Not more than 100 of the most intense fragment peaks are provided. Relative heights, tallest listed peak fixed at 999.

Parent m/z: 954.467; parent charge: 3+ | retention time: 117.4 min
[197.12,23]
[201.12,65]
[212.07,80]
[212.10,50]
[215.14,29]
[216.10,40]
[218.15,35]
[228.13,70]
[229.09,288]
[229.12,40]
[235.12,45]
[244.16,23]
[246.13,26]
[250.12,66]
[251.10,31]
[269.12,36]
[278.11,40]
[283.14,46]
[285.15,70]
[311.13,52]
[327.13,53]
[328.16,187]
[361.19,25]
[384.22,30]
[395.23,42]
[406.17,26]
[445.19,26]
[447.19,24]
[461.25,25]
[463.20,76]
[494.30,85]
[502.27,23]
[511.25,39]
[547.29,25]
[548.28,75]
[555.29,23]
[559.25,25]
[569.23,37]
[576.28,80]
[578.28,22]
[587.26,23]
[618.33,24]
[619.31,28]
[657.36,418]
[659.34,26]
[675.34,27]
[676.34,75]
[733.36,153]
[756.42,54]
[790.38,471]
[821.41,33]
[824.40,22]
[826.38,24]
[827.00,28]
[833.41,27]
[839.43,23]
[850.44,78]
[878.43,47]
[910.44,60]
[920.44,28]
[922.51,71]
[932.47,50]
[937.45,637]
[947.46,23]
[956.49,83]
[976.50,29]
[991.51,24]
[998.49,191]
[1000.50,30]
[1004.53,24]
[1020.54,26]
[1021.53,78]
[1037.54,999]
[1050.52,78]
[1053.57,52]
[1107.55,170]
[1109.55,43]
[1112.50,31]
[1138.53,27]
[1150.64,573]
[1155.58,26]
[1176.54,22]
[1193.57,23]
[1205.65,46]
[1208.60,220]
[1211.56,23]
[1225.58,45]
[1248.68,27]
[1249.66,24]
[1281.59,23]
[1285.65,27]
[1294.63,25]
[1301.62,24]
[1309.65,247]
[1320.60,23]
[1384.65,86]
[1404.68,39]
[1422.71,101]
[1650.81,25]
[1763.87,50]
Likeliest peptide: NNVANTSYPHNNILTTGIFGGGASGATGR, 99%
Mods: none
Molecular formula: C121H189N39O42
Calculated monoisotopic mass: 2860.3852 Da
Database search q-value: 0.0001
From protein: Putative heterogeneous nuclear ribonucleoprotein k (G4VAG9)
Position in protein: 195-223
Species: Schistosoma mansoni
Precursor neutral mass: 2860.379 Da
Fragment assignments: b2-NH3 at 212.07, internal GAS at 216.10, b2 at 229.09, internal NVA at 285.15, b3-NH3 at 311.13, b3 at 328.16, y5 at 461.25, internal PHNN at 463.20, y6 at 548.28, internal PHNNI at 576.28, y7 at 619.31, y8 at 676.34, y9 at 733.36, y10 at 790.38, y11 at 937.45, y12 at 1050.52, y13 at 1107.55, y14 at 1208.60, y15 at 1309.65

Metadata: In terms of species, the sample is from Schistosoma mansoni. The sample: material: male head; time: adult, 45 days after mouse infection; sex: male. Proteolysis was carried out with trypsin.